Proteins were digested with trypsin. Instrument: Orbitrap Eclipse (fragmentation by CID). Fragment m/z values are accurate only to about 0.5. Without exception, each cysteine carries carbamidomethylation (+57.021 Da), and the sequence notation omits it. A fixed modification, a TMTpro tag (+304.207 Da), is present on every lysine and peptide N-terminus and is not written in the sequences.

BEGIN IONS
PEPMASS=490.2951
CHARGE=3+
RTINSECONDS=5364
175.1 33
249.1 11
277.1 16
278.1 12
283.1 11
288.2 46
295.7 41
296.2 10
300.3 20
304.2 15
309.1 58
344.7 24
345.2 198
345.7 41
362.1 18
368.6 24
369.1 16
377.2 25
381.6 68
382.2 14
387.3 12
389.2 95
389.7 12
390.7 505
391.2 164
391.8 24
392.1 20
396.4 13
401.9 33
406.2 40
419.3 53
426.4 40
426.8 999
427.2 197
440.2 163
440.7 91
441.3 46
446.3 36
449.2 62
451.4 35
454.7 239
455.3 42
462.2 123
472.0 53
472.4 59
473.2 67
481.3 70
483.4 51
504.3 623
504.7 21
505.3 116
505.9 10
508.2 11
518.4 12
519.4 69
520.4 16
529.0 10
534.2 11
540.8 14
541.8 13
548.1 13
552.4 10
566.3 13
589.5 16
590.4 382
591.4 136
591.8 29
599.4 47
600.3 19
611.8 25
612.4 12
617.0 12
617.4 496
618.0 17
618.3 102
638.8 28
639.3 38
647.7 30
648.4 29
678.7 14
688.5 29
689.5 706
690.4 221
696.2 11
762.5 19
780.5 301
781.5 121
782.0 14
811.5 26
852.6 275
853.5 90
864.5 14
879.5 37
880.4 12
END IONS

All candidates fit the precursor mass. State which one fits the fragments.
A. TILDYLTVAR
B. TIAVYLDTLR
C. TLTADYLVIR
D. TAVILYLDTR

Best fit: B
Matching the b and y ions to the spectrum gives 7 for A, 15 for B, 6 for C and 7 for D.

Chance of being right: 99%
Marked peaks:
- y1, 175.1
- y2, 288.2
- y5 2+, 309.1
- y3, 389.2
- y6 2+, 390.7
- b1, 406.2
- b5 2+, 426.8
- y7 2+, 440.2
- b6 2+, 483.4
- y4, 504.3
- b2, 519.4
- b2 isotope, 520.4
- b3, 590.4
- y5-H2O, 599.4
- y5-H2O isotope, 600.3
- y5, 617.4
- b4, 689.5
- b4 isotope, 690.4
- y6, 780.5
- y6 isotope, 781.5
- b5, 852.6
- b5 isotope, 853.5
- y7, 879.5
- y7 isotope, 880.4